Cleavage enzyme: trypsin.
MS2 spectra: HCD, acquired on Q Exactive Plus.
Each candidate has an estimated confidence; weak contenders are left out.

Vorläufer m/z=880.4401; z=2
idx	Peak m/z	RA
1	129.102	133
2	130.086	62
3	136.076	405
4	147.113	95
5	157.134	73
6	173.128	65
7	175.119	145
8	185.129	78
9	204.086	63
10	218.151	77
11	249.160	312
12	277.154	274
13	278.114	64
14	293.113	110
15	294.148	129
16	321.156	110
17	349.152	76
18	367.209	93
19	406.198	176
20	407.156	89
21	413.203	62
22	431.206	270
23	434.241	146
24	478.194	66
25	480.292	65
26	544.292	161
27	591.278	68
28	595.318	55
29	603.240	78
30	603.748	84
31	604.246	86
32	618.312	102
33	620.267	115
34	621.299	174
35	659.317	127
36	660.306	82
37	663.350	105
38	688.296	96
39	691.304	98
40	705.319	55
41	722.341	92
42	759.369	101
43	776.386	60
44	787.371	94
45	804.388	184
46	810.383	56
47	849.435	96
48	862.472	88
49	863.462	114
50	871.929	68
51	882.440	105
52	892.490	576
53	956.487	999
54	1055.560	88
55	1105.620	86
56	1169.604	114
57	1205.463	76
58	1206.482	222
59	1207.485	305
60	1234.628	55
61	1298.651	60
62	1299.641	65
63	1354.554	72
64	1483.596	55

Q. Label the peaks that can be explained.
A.
- y1, 147.113
- y2, 294.148
- y3, 431.206
- y4, 544.292
- y5, 659.317
- y8, 956.487
- y9, 1055.560
- y10, 1169.604
- y11, 1298.651
- b2, 185.129
- b6, 591.278
- b7, 705.319
- b8, 804.388
- y1-H2O, 129.102
- y1-NH3, 130.086
- y3-CH4SO, 367.209
- y4-CH4SO, 480.292
- y5-CH4SO, 595.318
- y8-CH4SO, 892.490
- b7-NH3, 688.296
- b8-NH3, 787.371
- a2, 157.134
- p-NH3++, 871.929
- GGY internal, 278.114
- AGGY internal, 349.152
- YEN internal, 407.156
- PTVD internal, 413.203
- PTVDIH internal, 663.350
- imm(Y), 136.076

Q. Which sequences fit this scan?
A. LAGGYENVPTVDIHM[+15.9949]K
Certainty: confident

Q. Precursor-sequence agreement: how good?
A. By calculation the m/z is 880.4378, which means an error of +2.6 ppm.